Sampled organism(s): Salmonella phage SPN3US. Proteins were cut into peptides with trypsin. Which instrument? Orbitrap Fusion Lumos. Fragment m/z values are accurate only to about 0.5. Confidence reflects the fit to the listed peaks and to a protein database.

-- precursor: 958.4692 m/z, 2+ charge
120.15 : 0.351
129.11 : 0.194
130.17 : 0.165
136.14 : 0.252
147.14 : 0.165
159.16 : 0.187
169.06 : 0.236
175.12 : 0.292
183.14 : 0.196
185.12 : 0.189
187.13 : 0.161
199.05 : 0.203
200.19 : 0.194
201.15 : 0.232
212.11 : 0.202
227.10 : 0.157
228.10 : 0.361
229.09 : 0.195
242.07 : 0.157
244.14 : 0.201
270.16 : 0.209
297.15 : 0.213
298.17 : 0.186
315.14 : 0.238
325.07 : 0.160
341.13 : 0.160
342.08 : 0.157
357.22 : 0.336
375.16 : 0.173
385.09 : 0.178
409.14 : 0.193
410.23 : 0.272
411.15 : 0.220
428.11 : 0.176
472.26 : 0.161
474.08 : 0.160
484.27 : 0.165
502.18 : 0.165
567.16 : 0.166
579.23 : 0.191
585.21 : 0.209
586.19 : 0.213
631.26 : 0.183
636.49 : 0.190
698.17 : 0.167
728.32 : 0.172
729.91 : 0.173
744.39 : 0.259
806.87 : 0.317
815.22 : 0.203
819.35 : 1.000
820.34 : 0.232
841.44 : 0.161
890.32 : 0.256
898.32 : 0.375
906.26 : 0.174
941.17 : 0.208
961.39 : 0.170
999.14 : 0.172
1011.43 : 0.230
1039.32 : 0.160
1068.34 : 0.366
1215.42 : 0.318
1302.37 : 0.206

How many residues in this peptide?
Residue count: 17.

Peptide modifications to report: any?
No, nothing to report.

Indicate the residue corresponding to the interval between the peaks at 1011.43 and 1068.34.
Gap of 56.91 observed, consistent with residue mass 57.02 for glycine (G).

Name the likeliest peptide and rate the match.
LNEAWSFGLGFDAVYAR (confidence 99%)

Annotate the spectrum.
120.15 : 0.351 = F immonium
129.11 : 0.194 = ?
130.17 : 0.165 = ?
136.14 : 0.252 = Y immonium
147.14 : 0.165 = ?
159.16 : 0.187 = W immonium
169.06 : 0.236 = ?
175.12 : 0.292 = y1
183.14 : 0.196 = ?
185.12 : 0.189 = ?
187.13 : 0.161 = ?
199.05 : 0.203 = ?
200.19 : 0.194 = ?
201.15 : 0.232 = ?
212.11 : 0.202 = ?
227.10 : 0.157 = ?
228.10 : 0.361 = b2
229.09 : 0.195 = ?
242.07 : 0.157 = ?
244.14 : 0.201 = ?
270.16 : 0.209 = ?
297.15 : 0.213 = ?
298.17 : 0.186 = ?
315.14 : 0.238 = ?
325.07 : 0.160 = ?
341.13 : 0.160 = ?
342.08 : 0.157 = ?
357.22 : 0.336 = b3
375.16 : 0.173 = ?
385.09 : 0.178 = ?
409.14 : 0.193 = y3
410.23 : 0.272 = b4-H2O
411.15 : 0.220 = ?
428.11 : 0.176 = b4
472.26 : 0.161 = ?
474.08 : 0.160 = ?
484.27 : 0.165 = ?
502.18 : 0.165 = ?
567.16 : 0.166 = ?
579.23 : 0.191 = y5
585.21 : 0.209 = ?
586.19 : 0.213 = a5
631.26 : 0.183 = ?
636.49 : 0.190 = ?
698.17 : 0.167 = ?
728.32 : 0.172 = ?
729.91 : 0.173 = ?
744.39 : 0.259 = ?
806.87 : 0.317 = ?
815.22 : 0.203 = ?
819.35 : 1.000 = ?
820.34 : 0.232 = ?
841.44 : 0.161 = y7
890.32 : 0.256 = ?
898.32 : 0.375 = y8
906.26 : 0.174 = ?
941.17 : 0.208 = ?
961.39 : 0.170 = ?
999.14 : 0.172 = ?
1011.43 : 0.230 = y9
1039.32 : 0.160 = ?
1068.34 : 0.366 = y10
1215.42 : 0.318 = y11
1302.37 : 0.206 = y12

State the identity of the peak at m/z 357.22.
m/z 357.22 is due to b3, that is, the first 3 residues (LNE), charge 1+.

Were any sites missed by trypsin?
No site was missed.

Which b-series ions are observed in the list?
b2, b3 and b4.